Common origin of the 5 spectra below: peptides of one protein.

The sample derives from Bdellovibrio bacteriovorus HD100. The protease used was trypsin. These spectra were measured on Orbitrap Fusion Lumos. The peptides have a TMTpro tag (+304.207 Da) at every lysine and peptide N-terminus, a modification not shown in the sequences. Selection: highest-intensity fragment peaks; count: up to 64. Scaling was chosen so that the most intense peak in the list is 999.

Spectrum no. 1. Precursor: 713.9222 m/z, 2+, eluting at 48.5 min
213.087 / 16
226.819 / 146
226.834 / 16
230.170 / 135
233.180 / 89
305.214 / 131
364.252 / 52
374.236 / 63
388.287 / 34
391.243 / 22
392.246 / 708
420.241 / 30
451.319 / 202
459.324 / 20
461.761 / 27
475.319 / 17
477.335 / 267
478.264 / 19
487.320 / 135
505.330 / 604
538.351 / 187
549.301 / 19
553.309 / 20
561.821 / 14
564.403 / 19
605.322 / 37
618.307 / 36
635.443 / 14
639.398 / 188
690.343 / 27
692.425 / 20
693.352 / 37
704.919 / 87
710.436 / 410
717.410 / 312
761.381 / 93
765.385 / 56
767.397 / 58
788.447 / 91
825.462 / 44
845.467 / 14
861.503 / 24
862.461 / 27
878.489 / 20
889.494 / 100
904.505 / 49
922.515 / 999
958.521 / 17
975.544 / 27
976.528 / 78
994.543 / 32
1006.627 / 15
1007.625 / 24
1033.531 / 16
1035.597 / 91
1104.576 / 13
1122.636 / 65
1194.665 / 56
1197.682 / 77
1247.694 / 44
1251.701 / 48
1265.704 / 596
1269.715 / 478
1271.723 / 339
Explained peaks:
- 213.087: int(PD)
- 305.214: whole tag
- 364.252: a1
- 392.246: b1
- 451.319: y1
- 461.761: y6^2
- 477.335: a2
- 487.320: b2-H2O
- 505.330: b2
- 538.351: y2
- 639.398: y3
- 692.425: y4-H2O
- 704.919: precursor-H2O^2
- 710.436: y4
- 717.410: b4
- 788.447: b5
- 825.462: y5
- 861.503: a6
- 889.494: b6
- 904.505: y6-H2O
- 922.515: y6
- 958.521: b7-H2O
- 976.528: b7
- 1035.597: y7
Interpretation: SIPDATSK
ID confidence: 99%

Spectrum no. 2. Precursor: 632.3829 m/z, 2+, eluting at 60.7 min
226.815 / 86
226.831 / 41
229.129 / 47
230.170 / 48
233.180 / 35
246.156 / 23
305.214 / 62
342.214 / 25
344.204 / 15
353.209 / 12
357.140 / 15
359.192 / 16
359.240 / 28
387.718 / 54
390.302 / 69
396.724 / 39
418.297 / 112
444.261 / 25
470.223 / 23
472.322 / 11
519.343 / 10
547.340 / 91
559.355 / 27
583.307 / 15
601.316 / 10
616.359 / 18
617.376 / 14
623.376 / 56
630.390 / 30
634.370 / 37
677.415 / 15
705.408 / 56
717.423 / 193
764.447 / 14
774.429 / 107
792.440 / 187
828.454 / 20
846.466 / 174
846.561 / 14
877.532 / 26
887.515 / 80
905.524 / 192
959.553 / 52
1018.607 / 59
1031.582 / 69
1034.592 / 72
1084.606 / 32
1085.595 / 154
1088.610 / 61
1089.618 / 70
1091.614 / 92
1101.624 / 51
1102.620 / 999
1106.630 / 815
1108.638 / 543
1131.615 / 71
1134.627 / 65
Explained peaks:
- 229.129: y2-NH3
- 246.156: y2
- 305.214: whole tag
- 342.214: y3-NH3
- 359.192: int(SASL)
- 359.240: y3
- 390.302: a1
- 418.297: b1
- 472.322: y4
- 519.343: a2
- 547.340: b2
- 559.355: y5
- 616.359: b3-H2O
- 623.376: precursor-H2O^2
- 630.390: y6
- 634.370: b3
- 677.415: a4
- 705.408: b4
- 717.423: y7
- 764.447: a5
- 774.429: b5-H2O
- 792.440: b5
- 828.454: y8-H2O
- 846.466: y8
- 877.532: a6
- 887.515: b6-H2O
- 905.524: b6
- 1018.607: b7
Interpretation: IESASLIAR
ID confidence: 99%

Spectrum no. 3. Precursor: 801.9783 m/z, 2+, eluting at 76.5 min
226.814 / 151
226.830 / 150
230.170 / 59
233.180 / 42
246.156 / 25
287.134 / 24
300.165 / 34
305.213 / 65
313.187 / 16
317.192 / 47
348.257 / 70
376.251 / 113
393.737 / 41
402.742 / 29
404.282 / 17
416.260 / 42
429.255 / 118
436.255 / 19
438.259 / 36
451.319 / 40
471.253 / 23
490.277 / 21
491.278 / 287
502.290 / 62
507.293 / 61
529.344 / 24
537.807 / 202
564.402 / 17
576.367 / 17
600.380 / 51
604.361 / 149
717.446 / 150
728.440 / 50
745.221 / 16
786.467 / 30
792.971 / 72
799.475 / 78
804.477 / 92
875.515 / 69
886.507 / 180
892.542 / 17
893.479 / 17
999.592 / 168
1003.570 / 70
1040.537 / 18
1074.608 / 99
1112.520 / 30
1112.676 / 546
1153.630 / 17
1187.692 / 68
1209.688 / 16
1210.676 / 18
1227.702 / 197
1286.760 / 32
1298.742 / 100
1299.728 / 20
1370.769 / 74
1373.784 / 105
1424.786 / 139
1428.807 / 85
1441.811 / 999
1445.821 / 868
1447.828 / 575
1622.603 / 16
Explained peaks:
- 246.156: y2
- 287.134: int(SAQ)
- 300.165: y3-NH3
- 305.213: whole tag
- 313.187: int(QAL)
- 317.192: y3
- 348.257: a1
- 376.251: b1
- 416.260: y4
- 491.278: b2
- 529.344: y5
- 576.367: a3
- 600.380: y6
- 604.361: b3
- 717.446: b4
- 728.440: y7
- 786.467: b5-H2O
- 792.971: precursor-H2O^2
- 799.475: y8
- 804.477: b5
- 875.515: b6
- 886.507: y9
- 999.592: y10
- 1003.570: b7
- 1074.608: b8
- 1112.676: y11
- 1187.692: b9
- 1209.688: y12-H2O
- 1210.676: y12-NH3
- 1227.702: y12
- 1286.760: b10
Interpretation: ADLLSAQALVAAR
ID confidence: 99%

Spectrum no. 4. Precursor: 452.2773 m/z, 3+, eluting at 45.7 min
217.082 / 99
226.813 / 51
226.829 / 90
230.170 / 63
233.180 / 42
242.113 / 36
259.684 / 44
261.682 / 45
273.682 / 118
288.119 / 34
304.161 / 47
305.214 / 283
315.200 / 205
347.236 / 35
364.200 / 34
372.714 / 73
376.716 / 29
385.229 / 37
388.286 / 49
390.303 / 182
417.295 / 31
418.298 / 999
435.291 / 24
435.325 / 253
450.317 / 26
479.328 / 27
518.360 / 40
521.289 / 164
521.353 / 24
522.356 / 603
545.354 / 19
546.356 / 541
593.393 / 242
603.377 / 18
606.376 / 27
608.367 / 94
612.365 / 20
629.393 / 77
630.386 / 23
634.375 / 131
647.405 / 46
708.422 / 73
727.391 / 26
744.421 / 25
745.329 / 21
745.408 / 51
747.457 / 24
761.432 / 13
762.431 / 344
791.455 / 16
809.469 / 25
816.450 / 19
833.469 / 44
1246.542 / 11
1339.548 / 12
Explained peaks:
- 217.082: int(TD)
- 261.682: y2^2
- 288.119: int(TDA)
- 305.214: whole tag
- 390.303: a1
- 418.298: b1
- 518.360: a2
- 522.356: y2
- 546.356: b2
- 593.393: y3
- 629.393: b3-H2O
- 647.405: b3
- 708.422: y4
- 744.421: b4-H2O
- 745.408: b4-NH3
- 762.431: b4
- 791.455: y5-H2O
- 809.469: y5
- 833.469: b5
Interpretation: LQTDAAK
ID confidence: 99%

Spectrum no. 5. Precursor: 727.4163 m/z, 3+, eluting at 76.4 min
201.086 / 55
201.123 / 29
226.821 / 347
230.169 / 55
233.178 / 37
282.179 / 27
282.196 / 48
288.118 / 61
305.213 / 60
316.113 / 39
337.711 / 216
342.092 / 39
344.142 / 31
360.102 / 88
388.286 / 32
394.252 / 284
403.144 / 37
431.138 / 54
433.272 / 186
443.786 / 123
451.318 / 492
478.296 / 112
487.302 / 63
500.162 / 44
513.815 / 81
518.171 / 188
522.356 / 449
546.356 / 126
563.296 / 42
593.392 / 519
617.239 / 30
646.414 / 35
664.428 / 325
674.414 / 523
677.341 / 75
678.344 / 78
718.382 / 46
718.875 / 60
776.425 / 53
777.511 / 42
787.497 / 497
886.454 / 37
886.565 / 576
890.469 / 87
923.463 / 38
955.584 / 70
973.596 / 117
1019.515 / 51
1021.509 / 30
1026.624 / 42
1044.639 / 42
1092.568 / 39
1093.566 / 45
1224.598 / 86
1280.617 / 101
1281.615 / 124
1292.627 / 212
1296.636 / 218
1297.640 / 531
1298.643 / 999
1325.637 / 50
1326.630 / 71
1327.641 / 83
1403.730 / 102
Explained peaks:
- 201.086: int(AE)
- 288.118: int(SAE)
- 305.213: whole tag
- 316.113: int(AED)
- 342.092: int(EDD-H2O)
- 344.142: int(DDL)
- 360.102: int(EDD)
- 403.144: int(SAED)
- 431.138: int(AEDD)
- 433.272: b1
- 451.318: y1
- 522.356: y2
- 546.356: b2
- 593.392: y3
- 646.414: a3
- 664.428: y4
- 674.414: b3
- 777.511: y5
- 787.497: b4
- 886.565: b5
- 955.584: b6-H2O
- 973.596: b6
- 1026.624: b7-H2O
- 1044.639: b7
- 1403.730: b10
Interpretation: QLQLVSAEDDLAAAK
ID confidence: 99%

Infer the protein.
Uncharacterized protein (Bd1797, Q6MM47).

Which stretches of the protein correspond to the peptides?
ADLLSAQALVAAR (226-238), QLQLVSAEDDLAAAK (239-253), SIPDATSK (338-345), IESASLIAR (412-420), LQTDAAK (421-427).

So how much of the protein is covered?
They cover 11% of the protein, 52 of its 485 residues.